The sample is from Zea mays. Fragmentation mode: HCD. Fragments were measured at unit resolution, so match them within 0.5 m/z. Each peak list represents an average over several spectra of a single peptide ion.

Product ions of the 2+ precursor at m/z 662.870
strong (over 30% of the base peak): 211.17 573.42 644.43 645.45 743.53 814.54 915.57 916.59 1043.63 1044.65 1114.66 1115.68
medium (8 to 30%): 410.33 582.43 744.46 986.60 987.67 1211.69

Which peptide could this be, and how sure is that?
LPAGATAVAAAAGAGR [near certain]

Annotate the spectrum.
y8 644.43
y11 915.57
y14 1114.66
y9 743.53
y13 1043.63
y10 814.54
y7 573.42
y11 M+1 916.59
y8 M+1 645.45
b2 211.17
y14 M+1 1115.68
y13 M+1 1044.65
y12 986.60
y9 M+1 744.46
b5 410.33
b7 582.43
y12 M+1 987.67
y15 1211.69

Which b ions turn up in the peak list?
b2, b5 and b7.

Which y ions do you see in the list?
y7, y8, y9, y10, y11, y12, y13, y14 and y15.

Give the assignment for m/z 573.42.
The peak at m/z 573.42 is the ion y7, which here means the last 7 residues (AAAGAGR), charge 1+.